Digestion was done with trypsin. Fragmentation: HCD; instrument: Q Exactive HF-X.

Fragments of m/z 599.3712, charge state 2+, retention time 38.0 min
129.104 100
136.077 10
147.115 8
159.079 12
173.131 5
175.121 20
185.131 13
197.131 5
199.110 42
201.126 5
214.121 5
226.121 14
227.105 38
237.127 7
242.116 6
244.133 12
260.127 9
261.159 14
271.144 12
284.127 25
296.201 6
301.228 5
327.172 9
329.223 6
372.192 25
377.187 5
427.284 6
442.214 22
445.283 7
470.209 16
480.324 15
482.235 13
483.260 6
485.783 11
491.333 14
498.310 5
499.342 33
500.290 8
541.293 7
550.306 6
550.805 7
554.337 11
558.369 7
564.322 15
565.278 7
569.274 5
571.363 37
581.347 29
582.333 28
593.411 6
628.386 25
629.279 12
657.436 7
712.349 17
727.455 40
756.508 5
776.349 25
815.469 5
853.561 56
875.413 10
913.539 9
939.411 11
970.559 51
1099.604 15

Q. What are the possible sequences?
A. TDKPVVLAINK (very high, 99%)

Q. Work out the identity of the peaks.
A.
147.115  y1
261.159  y2
445.283  y4
558.369  y5
657.436  y6
329.223  y6++
756.508  y7
853.561  y8
427.284  y8++
491.333  y9++
129.104  y1-H2O
244.133  y2-NH3
327.172  b3-H2O

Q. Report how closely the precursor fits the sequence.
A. The m/z calculates to 599.3637, so the error is +12.5 ppm.

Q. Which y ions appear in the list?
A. y1, y2, y4, y5, y6, y7, y8 and y9.